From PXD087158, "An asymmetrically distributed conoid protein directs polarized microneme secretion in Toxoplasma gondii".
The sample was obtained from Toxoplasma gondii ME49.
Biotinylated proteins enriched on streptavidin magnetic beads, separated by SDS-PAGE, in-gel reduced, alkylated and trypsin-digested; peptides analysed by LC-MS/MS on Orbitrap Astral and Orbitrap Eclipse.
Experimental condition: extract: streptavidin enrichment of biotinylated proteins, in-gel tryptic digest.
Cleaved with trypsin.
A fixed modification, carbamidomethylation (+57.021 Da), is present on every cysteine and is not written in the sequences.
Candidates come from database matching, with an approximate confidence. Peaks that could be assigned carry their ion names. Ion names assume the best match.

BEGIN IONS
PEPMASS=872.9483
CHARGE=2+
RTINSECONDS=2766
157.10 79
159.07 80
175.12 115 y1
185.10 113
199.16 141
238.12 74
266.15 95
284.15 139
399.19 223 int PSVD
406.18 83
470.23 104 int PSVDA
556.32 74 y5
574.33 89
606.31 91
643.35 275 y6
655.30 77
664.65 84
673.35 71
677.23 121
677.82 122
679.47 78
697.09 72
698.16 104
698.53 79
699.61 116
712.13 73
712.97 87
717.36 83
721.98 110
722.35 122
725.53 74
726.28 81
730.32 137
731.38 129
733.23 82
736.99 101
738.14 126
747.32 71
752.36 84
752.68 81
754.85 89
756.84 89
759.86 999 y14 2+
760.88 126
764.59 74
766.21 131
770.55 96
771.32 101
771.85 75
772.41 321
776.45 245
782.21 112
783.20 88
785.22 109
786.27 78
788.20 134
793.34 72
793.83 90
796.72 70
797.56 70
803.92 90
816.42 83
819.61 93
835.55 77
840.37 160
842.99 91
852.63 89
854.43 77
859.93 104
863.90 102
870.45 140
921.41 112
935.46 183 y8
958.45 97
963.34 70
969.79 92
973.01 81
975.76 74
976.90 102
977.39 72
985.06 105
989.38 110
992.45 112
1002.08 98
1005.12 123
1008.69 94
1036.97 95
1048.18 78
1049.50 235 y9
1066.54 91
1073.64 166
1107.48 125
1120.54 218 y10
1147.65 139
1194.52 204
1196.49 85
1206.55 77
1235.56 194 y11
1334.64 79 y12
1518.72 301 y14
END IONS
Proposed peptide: LIPSVDANYESPNVAR
P(correct): 0.99
Mods: none
Error: +1.7 ppm
Share of listed intensity explained: 25%
From protein: Elongation factor Tu GTP binding domain-containing protein (TGME49_216960, A0A125YUJ5)
Organism: Toxoplasma gondii